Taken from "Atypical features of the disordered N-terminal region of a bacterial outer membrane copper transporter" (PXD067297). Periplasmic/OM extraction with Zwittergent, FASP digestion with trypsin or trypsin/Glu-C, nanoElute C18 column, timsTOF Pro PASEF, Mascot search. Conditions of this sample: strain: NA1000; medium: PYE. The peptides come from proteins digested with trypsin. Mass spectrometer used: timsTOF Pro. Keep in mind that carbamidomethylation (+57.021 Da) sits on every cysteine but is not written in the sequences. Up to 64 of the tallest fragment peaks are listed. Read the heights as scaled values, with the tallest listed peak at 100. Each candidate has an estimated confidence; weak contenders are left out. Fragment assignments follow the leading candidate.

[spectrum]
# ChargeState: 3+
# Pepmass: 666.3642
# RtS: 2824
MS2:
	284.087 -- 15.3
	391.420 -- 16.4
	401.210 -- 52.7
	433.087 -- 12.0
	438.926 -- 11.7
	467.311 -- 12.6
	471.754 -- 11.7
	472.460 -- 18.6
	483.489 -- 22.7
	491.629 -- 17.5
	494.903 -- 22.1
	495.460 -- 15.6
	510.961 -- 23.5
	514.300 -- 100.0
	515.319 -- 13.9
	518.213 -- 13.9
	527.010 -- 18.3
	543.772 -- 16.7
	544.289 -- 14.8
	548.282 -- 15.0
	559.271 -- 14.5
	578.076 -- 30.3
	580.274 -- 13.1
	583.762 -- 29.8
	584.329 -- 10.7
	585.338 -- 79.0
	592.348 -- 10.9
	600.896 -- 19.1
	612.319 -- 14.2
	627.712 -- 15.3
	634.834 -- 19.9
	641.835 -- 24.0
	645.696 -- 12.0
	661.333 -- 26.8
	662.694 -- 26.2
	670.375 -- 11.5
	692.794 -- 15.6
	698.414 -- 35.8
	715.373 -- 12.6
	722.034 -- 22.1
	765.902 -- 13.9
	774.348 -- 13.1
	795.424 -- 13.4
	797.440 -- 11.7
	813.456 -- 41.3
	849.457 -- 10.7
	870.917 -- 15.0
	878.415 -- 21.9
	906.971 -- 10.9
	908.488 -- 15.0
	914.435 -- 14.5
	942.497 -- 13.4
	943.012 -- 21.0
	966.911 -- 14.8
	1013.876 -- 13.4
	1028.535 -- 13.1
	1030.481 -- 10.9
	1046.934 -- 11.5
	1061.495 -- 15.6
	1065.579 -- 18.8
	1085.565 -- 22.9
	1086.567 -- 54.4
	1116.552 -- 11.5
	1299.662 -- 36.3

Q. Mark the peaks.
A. 514.300 y4+ | 585.338 y5+ | 401.210 y3+ | 813.456 y7+ | 1299.662 b13+ | 698.414 y6+ | 1085.565 b11+ | 795.424 y7-H2O+ | 942.497 y18++ | 1028.535 b10+ | 906.971 y17++ | 849.457 y16++

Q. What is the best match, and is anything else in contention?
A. LADGAKPLFDGVDLALEPR (almost certain)